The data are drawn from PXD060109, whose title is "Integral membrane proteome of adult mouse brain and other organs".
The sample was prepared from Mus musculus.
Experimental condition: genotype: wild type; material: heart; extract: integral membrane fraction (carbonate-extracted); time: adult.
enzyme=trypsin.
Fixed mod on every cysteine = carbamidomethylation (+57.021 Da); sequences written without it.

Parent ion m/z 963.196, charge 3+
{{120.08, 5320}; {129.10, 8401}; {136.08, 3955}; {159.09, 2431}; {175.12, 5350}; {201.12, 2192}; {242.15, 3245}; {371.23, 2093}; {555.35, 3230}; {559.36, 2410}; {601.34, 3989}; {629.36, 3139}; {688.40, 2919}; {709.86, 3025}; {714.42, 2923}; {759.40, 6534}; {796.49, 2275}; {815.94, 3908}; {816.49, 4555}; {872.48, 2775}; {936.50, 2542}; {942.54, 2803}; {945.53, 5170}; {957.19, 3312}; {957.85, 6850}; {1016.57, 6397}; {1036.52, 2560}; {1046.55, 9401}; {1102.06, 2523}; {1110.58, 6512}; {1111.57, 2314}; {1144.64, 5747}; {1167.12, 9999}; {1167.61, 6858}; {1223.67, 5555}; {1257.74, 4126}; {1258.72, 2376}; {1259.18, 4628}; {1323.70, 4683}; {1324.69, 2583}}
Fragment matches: 175.12 y1, 201.12 internal LS, 242.15 internal LQ, 371.23 b3, 555.35 b5, 559.36 y5, 629.36 y11++, 688.40 y6, 709.86 b13++, 759.40 b14++, 796.49 b7, 815.94 b15++, 816.49 y7, 872.48 b16++, 936.50 b17++, 945.53 y8, 957.19 precursor-H2O+++, 1016.57 y9, 1046.55 y19++, 1102.06 y20-NH3++, 1110.58 y20++, 1144.64 y10, 1167.12 y21++, 1223.67 y22++, 1259.18 y23++, 1323.70 y24++
Plausible peptides:
#1 KLEALLQGGEVEEVILQAEKELSLAR, carrying a sodium ion in place of a proton (+21.982 Da) at an undetermined site (very likely, 90%)
Protein: NADH dehydrogenase [ubiquinone] 1 alpha subcomplex subunit 5 (Ndufa5, Q9CPP6)
Location: 67-92
Precursor neutral mass: 2886.566 Da